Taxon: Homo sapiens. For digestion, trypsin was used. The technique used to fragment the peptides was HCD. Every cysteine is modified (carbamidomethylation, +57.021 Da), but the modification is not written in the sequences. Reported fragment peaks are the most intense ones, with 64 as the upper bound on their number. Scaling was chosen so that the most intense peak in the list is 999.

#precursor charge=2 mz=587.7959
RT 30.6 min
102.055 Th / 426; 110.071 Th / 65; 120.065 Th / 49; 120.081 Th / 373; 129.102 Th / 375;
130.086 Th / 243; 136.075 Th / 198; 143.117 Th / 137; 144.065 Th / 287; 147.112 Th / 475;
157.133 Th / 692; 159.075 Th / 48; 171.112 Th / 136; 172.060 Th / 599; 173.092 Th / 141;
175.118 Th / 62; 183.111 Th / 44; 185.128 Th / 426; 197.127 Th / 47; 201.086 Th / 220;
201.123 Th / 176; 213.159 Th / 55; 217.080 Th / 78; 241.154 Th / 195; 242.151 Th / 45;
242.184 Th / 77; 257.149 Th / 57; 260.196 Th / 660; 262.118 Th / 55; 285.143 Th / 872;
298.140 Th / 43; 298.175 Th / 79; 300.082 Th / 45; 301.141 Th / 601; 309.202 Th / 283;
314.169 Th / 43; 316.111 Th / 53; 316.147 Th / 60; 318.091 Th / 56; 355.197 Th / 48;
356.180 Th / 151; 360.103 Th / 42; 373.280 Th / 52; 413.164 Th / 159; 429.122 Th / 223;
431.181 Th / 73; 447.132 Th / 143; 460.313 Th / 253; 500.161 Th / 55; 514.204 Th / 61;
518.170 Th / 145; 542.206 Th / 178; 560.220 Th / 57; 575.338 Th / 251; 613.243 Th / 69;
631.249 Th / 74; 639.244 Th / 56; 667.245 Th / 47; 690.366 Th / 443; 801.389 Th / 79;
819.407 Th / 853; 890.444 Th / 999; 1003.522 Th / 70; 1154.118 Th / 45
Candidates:
1. [Acetyl]-ELAEDDSILK	near certain
Modified residues: acetylation on the N-terminus | Elemental formula: C50H83N11O21 | Calculated mass: 1173.5765 Da | Taxon: Homo sapiens | Neutral mass: 1173.577 Da
Assigned peaks: 147.112 is y1 | 260.196 is y2 | 373.280 is y3 | 460.313 is y4 | 575.338 is y5 | 690.366 is y6 | 819.407 is y7 | 890.444 is y8 | 1003.522 is y9 | 172.060 is b1 | 285.143 is b2 | 356.180 is b3 | 129.102 is y1-H2O | 130.086 is y1-NH3 | 242.184 is y2-H2O | 801.389 is y7-H2O | 144.065 is a1 | 257.149 is a2 | 157.133 is internal LA-CO | 173.092 is internal AE-CO | 183.111 is internal SI-H2O | 185.128 is internal LA | 201.086 is internal AE | 201.123 is internal SI | 298.140 is internal DSI-H2O | 300.082 is internal DDS-H2O | 314.169 is internal LAE | 316.111 is internal AED | 316.147 is internal DSI | 318.091 is internal DDS | 360.103 is internal EDD | 447.132 is internal EDDS | 102.055 is immonium E